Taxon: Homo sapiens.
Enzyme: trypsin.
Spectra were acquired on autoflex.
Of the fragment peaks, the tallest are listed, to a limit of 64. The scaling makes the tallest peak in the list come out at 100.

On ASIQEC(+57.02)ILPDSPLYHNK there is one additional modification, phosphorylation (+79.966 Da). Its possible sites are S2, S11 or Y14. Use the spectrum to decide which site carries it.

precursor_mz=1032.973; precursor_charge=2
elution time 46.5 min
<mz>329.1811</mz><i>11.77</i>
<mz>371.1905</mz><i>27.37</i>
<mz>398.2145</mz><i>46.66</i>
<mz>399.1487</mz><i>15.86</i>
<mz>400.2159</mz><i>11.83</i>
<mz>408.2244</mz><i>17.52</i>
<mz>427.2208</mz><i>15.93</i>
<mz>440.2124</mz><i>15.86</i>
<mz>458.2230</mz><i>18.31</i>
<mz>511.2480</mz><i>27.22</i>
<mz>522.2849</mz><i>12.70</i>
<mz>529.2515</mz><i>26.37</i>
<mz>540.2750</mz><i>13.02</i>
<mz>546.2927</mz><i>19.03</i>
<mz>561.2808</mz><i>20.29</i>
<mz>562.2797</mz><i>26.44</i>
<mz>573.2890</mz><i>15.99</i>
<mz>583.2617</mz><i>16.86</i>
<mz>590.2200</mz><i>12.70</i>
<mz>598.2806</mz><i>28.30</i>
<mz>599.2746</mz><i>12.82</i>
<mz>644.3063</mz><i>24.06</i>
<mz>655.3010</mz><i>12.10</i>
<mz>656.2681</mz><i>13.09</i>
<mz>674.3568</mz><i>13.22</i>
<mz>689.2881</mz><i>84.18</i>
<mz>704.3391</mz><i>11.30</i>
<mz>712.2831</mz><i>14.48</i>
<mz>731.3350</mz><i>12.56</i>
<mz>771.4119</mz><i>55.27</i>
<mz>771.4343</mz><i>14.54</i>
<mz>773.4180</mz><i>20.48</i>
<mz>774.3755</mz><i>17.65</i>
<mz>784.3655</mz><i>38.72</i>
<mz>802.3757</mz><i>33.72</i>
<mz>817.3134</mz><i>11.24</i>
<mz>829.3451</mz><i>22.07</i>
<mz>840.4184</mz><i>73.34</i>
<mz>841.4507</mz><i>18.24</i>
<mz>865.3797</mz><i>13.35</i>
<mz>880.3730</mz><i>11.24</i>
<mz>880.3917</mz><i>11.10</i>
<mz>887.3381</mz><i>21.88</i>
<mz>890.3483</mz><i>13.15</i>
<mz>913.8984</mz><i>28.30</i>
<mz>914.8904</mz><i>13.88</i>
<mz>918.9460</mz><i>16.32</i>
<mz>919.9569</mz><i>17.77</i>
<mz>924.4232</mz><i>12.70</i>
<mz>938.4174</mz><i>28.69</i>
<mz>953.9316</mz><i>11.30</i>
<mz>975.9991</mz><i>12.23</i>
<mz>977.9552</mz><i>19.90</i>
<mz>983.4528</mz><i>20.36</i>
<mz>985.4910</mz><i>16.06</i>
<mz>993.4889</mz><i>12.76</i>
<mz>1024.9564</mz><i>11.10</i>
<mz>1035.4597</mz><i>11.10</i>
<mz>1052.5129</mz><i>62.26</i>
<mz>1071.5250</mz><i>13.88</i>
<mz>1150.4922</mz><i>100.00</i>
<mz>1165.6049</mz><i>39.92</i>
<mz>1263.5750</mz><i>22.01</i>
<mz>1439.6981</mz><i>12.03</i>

The modification resides on S11; written in full, ASIQEC(+57.02)ILPDS(+79.97)PLYHNK. y4 at 561.2808, y5 at 674.3568 and y6 at 771.4119: consistent with S11, not with Y14. S11, not S2, is consistent with b6 at 689.2881, b7 at 802.3757 and y9 at 1150.4922.

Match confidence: 99%
Labelled peaks: {"int SIQ": 329.1811, "int IQE": 371.1905, "y3": 398.2145, "b4": 400.2159, "int SIQE": 458.2230, "b5-H2O": 511.2480, "b5": 529.2515, "y4": 561.2808, "int PDS(+79.97)PL": 590.2200, "y5": 674.3568, "b6": 689.2881, "y6": 771.4119, "a7": 774.3755, "b7-H2O": 784.3655, "b7": 802.3757, "y7": 938.4174, "y15++": 953.9316, "y9-H3PO4": 1052.5129, "y9": 1150.4922, "y10-H3PO4": 1165.6049, "y10": 1263.5750}